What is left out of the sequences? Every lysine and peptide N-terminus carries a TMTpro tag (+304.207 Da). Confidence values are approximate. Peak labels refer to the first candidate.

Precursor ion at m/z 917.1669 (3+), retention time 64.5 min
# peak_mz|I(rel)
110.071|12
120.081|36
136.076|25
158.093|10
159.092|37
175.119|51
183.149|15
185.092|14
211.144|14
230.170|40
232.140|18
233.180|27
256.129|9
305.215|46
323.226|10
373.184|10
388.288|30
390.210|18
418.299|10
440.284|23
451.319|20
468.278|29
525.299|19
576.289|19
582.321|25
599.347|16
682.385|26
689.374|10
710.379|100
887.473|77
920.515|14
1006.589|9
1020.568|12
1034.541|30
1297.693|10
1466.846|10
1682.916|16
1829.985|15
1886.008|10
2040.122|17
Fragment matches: {"y1 +R": 175.119, "y4 +SGA": 390.210, "y5 +W": 576.289, "y6 +L": 689.374, "y8 +PT": 887.473, "y9 +F": 1034.541, "y10 +K": 1466.846, "y12 +SE": 1682.916, "y13 +F": 1829.985, "y15 +PL": 2040.122, "y15²⁺": 1020.568, "b1 +Y": 468.278, "b2 +G": 525.299, "b3 +G": 582.321, "b4 +Q": 710.379, "b6 +PL": 920.515, "y1-NH3": 158.093, "y4-NH3": 373.184, "a1": 440.284, "a4": 682.385, "int(PL-CO)": 183.149, "int(PL)": 211.144, "int(PLFSEK)": 1006.589, "imm. F": 120.081, "imm. Y": 136.076, "imm. W": 159.092, "whole tag": 305.215}
Likeliest peptide: YGGQPLFSEKFPTLWSGAR
Certainty: near certain
Next best: n/a
Elemental formula: C117[13C]14H195N27[15N]4O33; Calculated mass: 2748.4885 Da; Explained intensity: 76%; Neutral mass: 2748.479 Da; Residues whose order the peaks leave open: P5-L6, S8-E9, P12-T13, S16-A18

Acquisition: The specimen is from Homo sapiens. Cleaved with trypsin. Fragment spectra were generated by HCD and measured on Orbitrap Exploris 480.